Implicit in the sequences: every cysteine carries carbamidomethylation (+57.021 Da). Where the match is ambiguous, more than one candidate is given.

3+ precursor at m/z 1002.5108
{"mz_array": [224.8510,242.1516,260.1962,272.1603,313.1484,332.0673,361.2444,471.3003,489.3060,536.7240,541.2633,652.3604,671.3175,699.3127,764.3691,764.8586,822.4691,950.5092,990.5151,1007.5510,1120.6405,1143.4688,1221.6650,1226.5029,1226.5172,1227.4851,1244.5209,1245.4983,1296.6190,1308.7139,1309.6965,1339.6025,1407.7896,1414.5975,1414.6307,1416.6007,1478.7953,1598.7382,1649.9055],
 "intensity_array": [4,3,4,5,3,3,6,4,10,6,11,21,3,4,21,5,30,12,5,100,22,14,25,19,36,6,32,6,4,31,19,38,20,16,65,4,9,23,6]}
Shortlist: {"TPDNISDEEAATLGIAVSTIGQGLYQTLK": "98%"}
Mass error: -4.5 ppm
Explained intensity: 79%
Bonds covered: 15 of 28
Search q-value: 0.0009
Source protein: Enoyl reductase (ER) domain-containing protein (BJF96_g8465, A0A2J8CT75)
Residues: 117-145
Taxon: Verticillium dahliae
Observed mass: 3004.511 Da
Residues the ladder does not order: T1-I5, S6-A11, L13-G14, G21-Q22, G23-L24, L28-K29
Ions assigned:
| m/z | ion |
|---|---|
| 242.15 | int GIA |
| 260.20 | y2 |
| 272.16 | int TLG |
| 361.24 | y3 |
| 471.30 | y4-H2O |
| 489.31 | y4 |
| 541.26 | b5 |
| 652.36 | y5 |
| 822.47 | y7 |
| 990.52 | y9-NH3 |
| 1007.55 | y9 |
| 1120.64 | y10 |
| 1143.47 | b11 |
| 1221.67 | y11 |
| 1226.52 | b12-H2O |
| 1227.49 | b12-NH3 |
| 1244.52 | b12 |
| 1308.71 | y12 |
| 1339.60 | b13-H2O |
| 1407.79 | y13 |
| 1414.63 | b14 |
| 1478.80 | y14 |
| 1598.74 | b16 |

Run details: Organism of origin: Verticillium dahliae JR2. Recorded for this sample: strain: JR2; material: mycelium; medium: simulated xylem medium; time: 2 days; extract: GFP pull-down eluate. Digestion enzyme: trypsin. The mass spectrometer used for acquisition was Q Exactive HF. The peak lists were processed by MaxQuant, which moves fragments of known charge to their 1+ m/z.